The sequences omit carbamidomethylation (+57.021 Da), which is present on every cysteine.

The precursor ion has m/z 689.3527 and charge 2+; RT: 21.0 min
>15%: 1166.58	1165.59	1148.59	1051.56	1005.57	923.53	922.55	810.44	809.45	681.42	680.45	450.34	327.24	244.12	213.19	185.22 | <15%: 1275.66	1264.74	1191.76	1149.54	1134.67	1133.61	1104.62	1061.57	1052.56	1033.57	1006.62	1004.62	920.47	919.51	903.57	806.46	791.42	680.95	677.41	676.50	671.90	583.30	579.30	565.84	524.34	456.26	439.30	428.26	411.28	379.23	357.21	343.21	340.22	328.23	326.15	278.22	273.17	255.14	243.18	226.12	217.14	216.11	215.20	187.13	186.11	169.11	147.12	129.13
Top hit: LVNELETEATMK
Confidence: high, 99%
Could also be: none in contention
Modifications: none
Elemental formula: C58H100N14O22S
Mass error: +3.7 ppm
Explained intensity: 63%
Backbone bonds with an ion: 10 of 11
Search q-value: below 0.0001
Source protein: Uncharacterized protein (Nmar_1305, A9A2G2)
Position in protein: 31-42
Protein's organism: Nitrosopumilus maritimus
Precursor neutral mass: 1376.691 Da
What each peak is: 147.12 = y1; 278.22 = y2; 379.23 = y3; 450.34 = y4; 579.30 = y5; 809.45 = y7; 922.55 = y8; 1051.56 = y9; 1165.59 = y10; 583.30 = y10^2+; 1264.74 = y11; 213.19 = b2; 327.24 = b3; 456.26 = b4; 129.13 = y1-H2O; 791.42 = y7-H2O; 1033.57 = y9-H2O; 1148.59 = y10-NH3; 439.30 = b4-NH3; 185.22 = a2; 428.26 = a4; 810.44 = y7 isotope; 923.53 = y8 isotope; 1052.56 = y9 isotope; 1149.54 = y10-NH3 isotope; 1166.58 = y10 isotope

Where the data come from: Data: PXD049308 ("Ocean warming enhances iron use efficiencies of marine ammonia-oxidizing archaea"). Source species: Nitrosopumilus maritimus SCM1. The sample: strain: SCM1; material: whole cells; medium: trace metal clean medium with 1 mM ammonia. The digestion used trypsin. Note that the instrument was Orbitrap Fusion. The fragment scans are low resolution (about ±0.5 m/z).